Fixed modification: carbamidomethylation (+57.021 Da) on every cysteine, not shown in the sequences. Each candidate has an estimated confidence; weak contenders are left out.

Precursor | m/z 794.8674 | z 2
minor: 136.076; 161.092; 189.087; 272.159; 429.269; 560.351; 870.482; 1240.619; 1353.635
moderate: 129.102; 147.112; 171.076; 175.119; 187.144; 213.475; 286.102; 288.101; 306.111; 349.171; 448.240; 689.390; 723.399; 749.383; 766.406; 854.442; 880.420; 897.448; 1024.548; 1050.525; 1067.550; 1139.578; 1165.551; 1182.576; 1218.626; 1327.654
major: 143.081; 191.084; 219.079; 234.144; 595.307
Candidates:
1. SMSTDGLMK(+43.01)FVDSK [strong]
PTMs: carbamylation on K9 | Monoisotopic mass: 1587.7273 Da | Mass error: -4.4 ppm | Protein match: Citrate synthase, mitochondrial (Cs, Q9CZU6) | Protein positions: 451-464 | Observed mass: 1587.720 Da | Residues the ladder does not order: S1-M2, G6-L7
Fragment ions: {"147.112": "y1+", "234.144": "y2+", "349.171": "y3+", "448.240": "y4+", "595.307": "y5+", "766.406": "y6+", "897.448": "y7+", "1067.550": "y9+", "1182.576": "y10+", "219.079": "b2+", "306.111": "b3+", "129.102": "y1-H2O+", "749.383": "y6-NH3+", "880.420": "y7-NH3+", "1050.525": "y9-NH3+", "1165.551": "y10-NH3+", "1353.635": "y12-NH3+", "288.101": "b3-H2O+", "191.084": "a2+", "161.092": "internal ST-CO", "171.076": "internal ST-H2O", "189.087": "internal ST"}

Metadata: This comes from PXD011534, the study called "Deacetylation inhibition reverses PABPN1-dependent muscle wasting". Derived from Mus musculus. Sample conditions: genotype: PABPN1 knockdown (shRNA); extract: acetyl-lysine peptide enrichment. Digestion of the proteins employed trypsin. Measurements were performed with Q Exactive as the instrument.